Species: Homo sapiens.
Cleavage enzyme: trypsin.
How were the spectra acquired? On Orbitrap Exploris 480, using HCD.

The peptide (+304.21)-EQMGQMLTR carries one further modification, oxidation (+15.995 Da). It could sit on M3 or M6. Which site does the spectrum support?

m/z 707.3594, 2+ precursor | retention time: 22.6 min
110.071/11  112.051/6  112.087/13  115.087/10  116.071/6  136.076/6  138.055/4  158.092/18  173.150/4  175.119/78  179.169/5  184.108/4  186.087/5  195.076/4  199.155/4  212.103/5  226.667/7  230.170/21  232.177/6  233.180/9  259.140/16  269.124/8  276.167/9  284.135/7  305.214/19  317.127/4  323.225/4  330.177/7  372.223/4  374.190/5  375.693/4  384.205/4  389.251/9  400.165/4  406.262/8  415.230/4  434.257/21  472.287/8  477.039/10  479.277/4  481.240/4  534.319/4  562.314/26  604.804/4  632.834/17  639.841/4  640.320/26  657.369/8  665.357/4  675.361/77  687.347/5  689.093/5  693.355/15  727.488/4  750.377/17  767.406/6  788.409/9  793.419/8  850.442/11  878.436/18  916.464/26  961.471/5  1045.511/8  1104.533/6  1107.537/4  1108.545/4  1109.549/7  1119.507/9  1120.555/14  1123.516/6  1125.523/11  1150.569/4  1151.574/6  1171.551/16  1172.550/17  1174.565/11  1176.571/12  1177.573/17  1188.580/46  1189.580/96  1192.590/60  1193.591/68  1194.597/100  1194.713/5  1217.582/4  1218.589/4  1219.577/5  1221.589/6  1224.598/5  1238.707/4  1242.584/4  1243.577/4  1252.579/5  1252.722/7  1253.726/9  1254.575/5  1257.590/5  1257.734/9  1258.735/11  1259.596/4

Agreement with b(3) at 693.355, b(4) at 750.377 and b(5) at 878.436 is found for M6 but not for M3. site: M6 | peptide: (+304.21)-EQMGQM(+15.99)LTR.

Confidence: 99%
Fragment assignments: immonium R-NH3 (112.087) | y(1)-NH3 (158.092) | y(1) (175.119) | y(2)-NH3 (259.140) | y(2) (276.167) | intact tag (305.214) | int(QMG) (317.127) | y(3)-NH3 (372.223) | y(3) (389.251) | a(1) (406.262) | b(1) (434.257) | y(4)-CH4SO (472.287) | a(2) (534.319) | b(2) (562.314) | y(6)-CH4SO (657.369) | a(3) (665.357) | p-CH4SO++ (675.361) | b(3) (693.355) | b(4) (750.377) | y(7)-CH4SO (788.409) | a(5) (850.442) | b(5) (878.436) | y(8)-CH4SO (916.464) | b(6)-CH4SO (961.471) | b(8)-H2O (1221.589)